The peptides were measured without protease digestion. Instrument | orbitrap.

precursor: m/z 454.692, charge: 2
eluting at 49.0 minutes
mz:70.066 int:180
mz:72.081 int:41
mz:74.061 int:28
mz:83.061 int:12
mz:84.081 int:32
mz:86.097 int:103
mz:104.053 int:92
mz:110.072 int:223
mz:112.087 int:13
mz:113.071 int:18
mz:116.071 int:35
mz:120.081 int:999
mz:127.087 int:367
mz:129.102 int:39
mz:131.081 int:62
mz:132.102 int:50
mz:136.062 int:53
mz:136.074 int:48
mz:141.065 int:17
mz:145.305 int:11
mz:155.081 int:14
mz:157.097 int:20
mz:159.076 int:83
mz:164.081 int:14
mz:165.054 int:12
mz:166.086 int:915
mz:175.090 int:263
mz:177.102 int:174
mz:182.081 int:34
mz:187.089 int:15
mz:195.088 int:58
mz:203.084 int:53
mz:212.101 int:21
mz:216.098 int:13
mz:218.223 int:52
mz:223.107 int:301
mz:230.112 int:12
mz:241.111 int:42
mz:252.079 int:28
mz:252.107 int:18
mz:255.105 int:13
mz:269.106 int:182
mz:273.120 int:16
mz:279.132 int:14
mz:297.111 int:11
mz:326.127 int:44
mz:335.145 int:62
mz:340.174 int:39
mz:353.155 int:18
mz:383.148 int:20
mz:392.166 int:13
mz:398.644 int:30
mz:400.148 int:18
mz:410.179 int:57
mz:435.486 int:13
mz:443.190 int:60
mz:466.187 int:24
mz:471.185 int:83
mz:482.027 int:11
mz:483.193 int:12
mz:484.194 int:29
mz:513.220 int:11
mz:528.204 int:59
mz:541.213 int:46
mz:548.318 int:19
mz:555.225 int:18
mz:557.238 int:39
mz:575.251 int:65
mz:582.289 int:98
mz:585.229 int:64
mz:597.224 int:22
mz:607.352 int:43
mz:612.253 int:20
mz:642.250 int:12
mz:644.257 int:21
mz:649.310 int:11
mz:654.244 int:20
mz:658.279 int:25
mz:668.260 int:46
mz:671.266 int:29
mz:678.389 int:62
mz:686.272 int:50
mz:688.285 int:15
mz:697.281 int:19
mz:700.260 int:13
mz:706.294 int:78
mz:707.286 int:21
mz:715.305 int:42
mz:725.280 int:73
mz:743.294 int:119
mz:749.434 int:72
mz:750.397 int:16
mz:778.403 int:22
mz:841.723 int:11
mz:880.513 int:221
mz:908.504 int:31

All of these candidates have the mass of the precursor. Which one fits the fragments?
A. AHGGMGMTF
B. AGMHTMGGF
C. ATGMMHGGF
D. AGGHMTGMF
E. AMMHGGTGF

The answer is E. b and y ions matched to peaks: 3 for A, 4 for B, 5 for C, 4 for D and 10 for E.

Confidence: 99%
Annotated peaks: 120.08 -> imm F, 166.09 -> y1, 223.11 -> y2, 175.09 -> a2, 110.07 -> imm H, 269.11 -> internal-MH, 743.29 -> b8, 104.05 -> imm M, 159.08 -> internal-GT, 471.19 -> b4, 706.29 -> y7, 725.28 -> b8-H2O, 575.25 -> y6, 585.23 -> b6, 131.08 -> internal-GT-CO, 443.19 -> a4, 528.20 -> b5, 195.09 -> internal-HG, 203.08 -> b2, 686.27 -> b7, 668.26 -> b7-H2O, 326.13 -> internal-MHG, 241.11 -> internal-MH-CO, 557.24 -> y6-H2O, 74.06 -> imm T, 658.28 -> a7, 383.15 -> internal-MHGG, 252.11 -> internal-HGG, 353.16 -> internal-HGGT, 400.15 -> internal-MMH, 141.07 -> internal-GT-H2O, 273.12 -> internal-GGTG, 688.29 -> y7-H2O, 216.10 -> internal-GGT